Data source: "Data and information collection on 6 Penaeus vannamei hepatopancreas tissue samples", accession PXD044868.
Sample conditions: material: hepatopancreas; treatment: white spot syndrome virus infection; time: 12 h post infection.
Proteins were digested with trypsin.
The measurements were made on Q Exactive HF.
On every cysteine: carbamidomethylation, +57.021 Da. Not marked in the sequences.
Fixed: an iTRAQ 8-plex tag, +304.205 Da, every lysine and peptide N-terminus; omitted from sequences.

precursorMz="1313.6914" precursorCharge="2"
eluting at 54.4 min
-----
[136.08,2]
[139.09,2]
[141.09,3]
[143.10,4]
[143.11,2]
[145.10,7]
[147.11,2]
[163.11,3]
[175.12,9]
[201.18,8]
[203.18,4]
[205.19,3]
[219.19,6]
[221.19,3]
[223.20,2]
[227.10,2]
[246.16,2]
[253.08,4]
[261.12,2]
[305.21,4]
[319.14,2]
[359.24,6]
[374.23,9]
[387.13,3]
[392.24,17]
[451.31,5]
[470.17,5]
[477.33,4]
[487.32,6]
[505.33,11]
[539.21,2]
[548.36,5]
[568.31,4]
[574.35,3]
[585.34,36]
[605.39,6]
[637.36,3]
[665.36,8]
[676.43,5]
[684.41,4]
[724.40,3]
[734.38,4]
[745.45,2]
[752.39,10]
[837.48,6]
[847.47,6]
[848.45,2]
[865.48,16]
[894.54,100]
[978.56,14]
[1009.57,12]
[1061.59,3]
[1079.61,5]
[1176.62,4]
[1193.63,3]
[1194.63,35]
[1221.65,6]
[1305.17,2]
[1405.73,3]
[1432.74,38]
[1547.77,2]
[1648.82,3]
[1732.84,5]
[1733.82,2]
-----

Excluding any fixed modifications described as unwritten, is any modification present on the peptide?
No modification to report.

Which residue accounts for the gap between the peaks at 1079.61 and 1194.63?
The peaks are 115.02 apart, matching aspartate (D) with residue mass 115.03.

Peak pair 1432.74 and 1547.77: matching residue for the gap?
The spacing comes out at 115.03. That corresponds to aspartate (D), residue mass 115.03.

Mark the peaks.
y(1) +R (175.12), y(2) +A (246.16), y(3) +I (359.24), y(5) +PE (585.34), y(6) +V (684.41), y(8) +PL (894.54), y(9) +D (1009.57), y(11) +PD (1221.65), y(13) +PN (1432.74), y(14) +D (1547.77), y(15) +T (1648.82), b(1) +S (392.24), b(2) +I (505.33), b(3) +C (665.36), b(4) +S (752.39), b(5) +L (865.48), b(6) +L (978.56), b(7) +T (1079.61), b(8) +D (1194.63), b(10) +PN (1405.73), b(13) +PDD (1732.84), y(5)-NH3 (568.31), b(2)-H2O (487.32), b(4)-H2O (734.38), b(5)-H2O (847.47), b(7)-H2O (1061.59), b(8)-H2O (1176.62), a(2) (477.33), a(3) (637.36), a(4) (724.40), a(5) (837.48), precursor-NH3++ (1305.17), PE internal (227.10), PNPDD internal (539.21)

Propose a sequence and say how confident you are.
SICSLLTDPNPDDPLVPEIAR
Probability correct: 99%

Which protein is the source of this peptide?
E2 ubiquitin-conjugating enzyme (UbcH5b, Q006M8), residues 105 to 125; it is shared, with other genes numbering 1.

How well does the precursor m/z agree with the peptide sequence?
The calculated m/z comes out at 1313.6886, for an error of +2.1 ppm.